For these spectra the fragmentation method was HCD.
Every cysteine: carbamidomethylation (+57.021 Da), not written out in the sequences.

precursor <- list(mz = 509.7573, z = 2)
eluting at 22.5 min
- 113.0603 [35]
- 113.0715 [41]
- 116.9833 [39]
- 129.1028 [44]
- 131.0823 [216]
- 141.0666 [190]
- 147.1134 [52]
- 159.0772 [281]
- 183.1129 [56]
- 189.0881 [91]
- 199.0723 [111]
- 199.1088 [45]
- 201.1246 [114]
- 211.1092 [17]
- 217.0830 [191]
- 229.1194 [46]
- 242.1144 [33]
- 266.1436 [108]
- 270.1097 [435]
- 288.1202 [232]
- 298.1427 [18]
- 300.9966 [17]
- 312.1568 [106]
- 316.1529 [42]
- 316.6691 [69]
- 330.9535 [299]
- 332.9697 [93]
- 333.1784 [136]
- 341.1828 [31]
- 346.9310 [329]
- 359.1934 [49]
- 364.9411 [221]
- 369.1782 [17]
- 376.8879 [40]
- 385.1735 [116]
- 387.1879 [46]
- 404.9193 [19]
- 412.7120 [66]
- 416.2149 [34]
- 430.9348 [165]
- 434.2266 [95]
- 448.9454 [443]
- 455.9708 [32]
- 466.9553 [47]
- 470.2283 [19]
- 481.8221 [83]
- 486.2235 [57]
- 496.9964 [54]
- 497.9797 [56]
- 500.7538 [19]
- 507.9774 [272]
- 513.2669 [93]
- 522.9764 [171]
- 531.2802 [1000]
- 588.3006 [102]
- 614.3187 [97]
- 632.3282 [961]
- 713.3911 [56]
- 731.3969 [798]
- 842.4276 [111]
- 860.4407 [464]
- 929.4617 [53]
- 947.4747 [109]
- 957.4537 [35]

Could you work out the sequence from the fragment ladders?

For the precursor at m/z 509.7573 in charge state 2+, the neutral mass is 1017.500 Da.

y series, reading in from the C-terminus, initial value water plus a proton (19.018):
y1 147.1134: +128.0956 = K
y ion 333.1784: +186.0650 = a gap that may be W, or A + D, or E + G (this step gives no order)
y ion 434.2266: +101.0482 = T
y ion 531.2802: +97.0536 = P
y ion 632.3282: +101.0480 = T
y ion 731.3969: +99.0687 = V
y ion 860.4407: +129.0438 = E
y ion 947.4747: +87.0340 = S
Remaining mass between the last y ion and MH+: 71.03 = A

b series from the N-terminal end, starting value H+ (1.007):
b2 159.0772: +158.0699 = a gap that may be A + S, or G + T (this step gives no order)
b3 288.1202: +129.0430 = E
b4 387.1879: +99.0677 = V

These steps get as far as ASEVTPT<gap 186.0650>K, leaving the gaps open.

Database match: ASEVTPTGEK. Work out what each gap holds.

The gap of 186.0650 is GE, calculated 186.064.
Its calculated mass is 1017.498 Da, and the precursor gives 1017.500.

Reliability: 0.99
Explained peaks: 147.1134: y1; 333.1784: y3; 434.2266: y4; 531.2802: y5; 266.1436: y5^2+; 632.3282: y6; 316.6691: y6^2+; 731.3969: y7; 860.4407: y8; 947.4747: y9; 159.0772: b2; 288.1202: b3; 387.1879: b4; 129.1028: y1-18; 316.1529: y3-17; 416.2149: y4-18; 513.2669: y5-18; 614.3187: y6-18; 713.3911: y7-18; 842.4276: y8-18; 929.4617: y9-18; 141.0666: b2-18; 270.1097: b3-18; 369.1782: b4-18; 470.2283: b5-18; 131.0823: a2; 359.1934: a4; 500.7538: precursor-18^2+; 183.1129: int(VT-18); 189.0881: int(SE-28); 199.0723: int(SE-18); 199.1088: int(TP); 201.1246: int(VT); 211.1092: int(EV-18); 217.0830: int(SE); 229.1194: int(EV); 385.1735: int(PTGE)